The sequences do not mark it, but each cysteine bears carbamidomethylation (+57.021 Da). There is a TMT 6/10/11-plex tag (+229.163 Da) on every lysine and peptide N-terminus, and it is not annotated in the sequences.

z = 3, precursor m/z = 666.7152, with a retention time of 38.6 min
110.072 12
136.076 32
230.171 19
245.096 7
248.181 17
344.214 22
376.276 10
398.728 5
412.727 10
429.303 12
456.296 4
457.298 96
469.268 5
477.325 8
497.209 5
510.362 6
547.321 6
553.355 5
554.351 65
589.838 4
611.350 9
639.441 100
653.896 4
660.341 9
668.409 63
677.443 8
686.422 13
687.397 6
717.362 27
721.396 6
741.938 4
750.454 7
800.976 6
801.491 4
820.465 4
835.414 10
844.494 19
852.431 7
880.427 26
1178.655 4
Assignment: TIQDHLLQVEESK
How sure: very strong
Lower-ranked matches: nothing close
Elemental formula: C82[13C]8H150N20[15N]2O28 | Explained intensity: 21% | Backbone bonds with an ion: 6 of 12 | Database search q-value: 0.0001 | Taxon: Rattus norvegicus | Measured neutral mass: 1997.124 Da
Assigned peaks: y1 (376.276), y4 (721.396), y5 (820.465), b4 (687.397), b5(2+) (412.727), b6(2+) (469.268), b8 (1178.655), b8(2+) (589.838), b3-18 (554.351), immonium H (110.072), tag ion (230.171)

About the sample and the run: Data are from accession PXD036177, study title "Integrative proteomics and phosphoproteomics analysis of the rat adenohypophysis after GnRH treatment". The biological source of the sample is Rattus norvegicus. Recorded for this sample: material: adenohypophysis; multiplexed conditions: negative control and GnRH (gonadorelin) treated. The peptides come from proteins digested with trypsin. Fragmentation by HCD; spectra measured on Q Exactive HF.